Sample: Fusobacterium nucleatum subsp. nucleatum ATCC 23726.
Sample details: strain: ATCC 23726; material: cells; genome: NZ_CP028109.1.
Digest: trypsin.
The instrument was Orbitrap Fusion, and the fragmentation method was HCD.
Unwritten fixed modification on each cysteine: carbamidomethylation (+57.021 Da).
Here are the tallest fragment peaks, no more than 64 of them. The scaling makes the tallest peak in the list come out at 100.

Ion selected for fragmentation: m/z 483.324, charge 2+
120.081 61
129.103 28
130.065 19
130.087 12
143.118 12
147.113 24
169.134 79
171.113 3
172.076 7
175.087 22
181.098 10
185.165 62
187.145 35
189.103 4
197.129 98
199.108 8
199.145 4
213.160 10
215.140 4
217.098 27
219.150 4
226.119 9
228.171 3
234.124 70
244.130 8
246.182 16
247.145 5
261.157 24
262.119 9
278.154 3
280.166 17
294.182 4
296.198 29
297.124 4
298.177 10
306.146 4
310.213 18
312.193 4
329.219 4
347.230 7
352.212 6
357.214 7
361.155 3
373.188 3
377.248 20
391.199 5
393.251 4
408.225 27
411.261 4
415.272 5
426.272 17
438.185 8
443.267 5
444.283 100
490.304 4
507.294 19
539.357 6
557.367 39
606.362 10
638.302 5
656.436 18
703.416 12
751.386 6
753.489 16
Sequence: VIPVIPTVK [0.99]
Calculated monoisotopic mass: 964.6321 Da
From protein: Putative enoyl-[acyl-carrier-protein] reductase II (fabI, D5RC53)
Taxon: Fusobacterium nucleatum
Residues the ladder does not order: V1-I2
Annotated peaks:
120.081 61 unassigned
129.103 28 y1-H2O
130.065 19 unassigned
130.087 12 y1-NH3
143.118 12 unassigned
147.113 24 y1
169.134 79 unassigned
171.113 3 unassigned
172.076 7 unassigned
175.087 22 unassigned
181.098 10 unassigned
185.165 62 a2
187.145 35 unassigned
189.103 4 unassigned
197.129 98 unassigned
199.108 8 unassigned
199.145 4 unassigned
213.160 10 b2
215.140 4 unassigned
217.098 27 unassigned
219.150 4 unassigned
226.119 9 unassigned
228.171 3 y2-H2O
234.124 70 unassigned
244.130 8 unassigned
246.182 16 y2
247.145 5 unassigned
261.157 24 unassigned
262.119 9 unassigned
278.154 3 unassigned
280.166 17 internal-PTV-H2O
294.182 4 internal-IPT-H2O
296.198 29 unassigned
297.124 4 unassigned
298.177 10 internal-PTV
306.146 4 unassigned
310.213 18 b3
312.193 4 internal-IPT
329.219 4 y3-H2O
347.230 7 y3
352.212 6 unassigned
357.214 7 unassigned
361.155 3 unassigned
373.188 3 unassigned
377.248 20 y7^2
391.199 5 unassigned
393.251 4 unassigned
408.225 27 unassigned
411.261 4 internal-VIPT
415.272 5 unassigned
426.272 17 y4-H2O
438.185 8 unassigned
443.267 5 unassigned
444.283 100 y4
490.304 4 unassigned
507.294 19 unassigned
539.357 6 y5-H2O
557.367 39 y5
606.362 10 unassigned
638.302 5 unassigned
656.436 18 y6
703.416 12 unassigned
751.386 6 unassigned
753.489 16 y7
Likely co-fragmented peptide: NFPVVFNK, 2+, precursor 482.77. Ions: y2 (261.157), b2 (262.119), y3 (408.225), y4 (507.294), y5 (606.362), y6 (703.416)